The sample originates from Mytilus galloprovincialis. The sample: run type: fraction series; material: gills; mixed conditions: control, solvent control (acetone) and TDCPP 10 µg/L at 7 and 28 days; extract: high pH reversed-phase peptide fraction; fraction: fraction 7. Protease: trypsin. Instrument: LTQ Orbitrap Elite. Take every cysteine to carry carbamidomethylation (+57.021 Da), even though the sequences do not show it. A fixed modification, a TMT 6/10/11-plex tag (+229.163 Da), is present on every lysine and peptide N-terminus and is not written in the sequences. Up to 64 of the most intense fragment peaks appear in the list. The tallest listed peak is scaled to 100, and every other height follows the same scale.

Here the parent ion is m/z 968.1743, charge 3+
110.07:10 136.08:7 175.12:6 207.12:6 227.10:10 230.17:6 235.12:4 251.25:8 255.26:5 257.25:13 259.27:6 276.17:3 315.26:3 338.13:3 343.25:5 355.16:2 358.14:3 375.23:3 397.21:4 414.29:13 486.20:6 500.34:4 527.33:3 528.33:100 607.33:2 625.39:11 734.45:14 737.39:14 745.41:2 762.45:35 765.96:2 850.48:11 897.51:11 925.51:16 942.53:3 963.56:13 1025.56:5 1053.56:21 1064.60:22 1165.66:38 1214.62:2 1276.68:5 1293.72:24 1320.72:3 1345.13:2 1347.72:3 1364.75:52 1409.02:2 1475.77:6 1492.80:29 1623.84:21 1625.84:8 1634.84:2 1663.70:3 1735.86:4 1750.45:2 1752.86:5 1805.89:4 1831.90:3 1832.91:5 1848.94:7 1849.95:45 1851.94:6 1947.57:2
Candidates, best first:
1. LANPHYQPEMQAQTTLINFTVTR - 0.99
PTMs: only the fixed ones
Chemical formula: C126[13C]4H205N34[15N]O38S
Bond coverage: 19 of 22
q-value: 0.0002
Observed mass: 2901.501 Da
Residues whose order the peaks leave open: P8-E9, N18-T20
Interpreted peaks: 175.12: y1 | 276.17: y2 | 375.23: y3 | 737.39: y6 | 850.48: y7 | 963.56: y8 | 1064.60: y9 | 1165.66: y10 | 1293.72: y11 | 1364.75: y12 | 1492.80: y13 | 1623.84: y14 | 1849.95: y16 | 343.25: b1 | 414.29: b2 | 528.33: b3 | 625.39: b4 | 762.45: b5 | 925.51: b6 | 1053.56: b7 | 1276.68: y11-NH3 | 1347.72: y12-NH3 | 1735.86: y15-NH3 | 1832.91: y16-NH3 | 745.41: b5-NH3 | 315.26: a1 | 500.34: a3 | 734.45: a5 | 897.51: a6 | 1025.56: a7 | 207.12: int(PH-CO) | 227.10: int(PE) | 235.12: int(PH) | 355.16: int(QPE) | 358.14: int(PEM) | 486.20: int(QPEM) | 110.07: immonium H | 136.08: immonium Y | 230.17: cleaved tag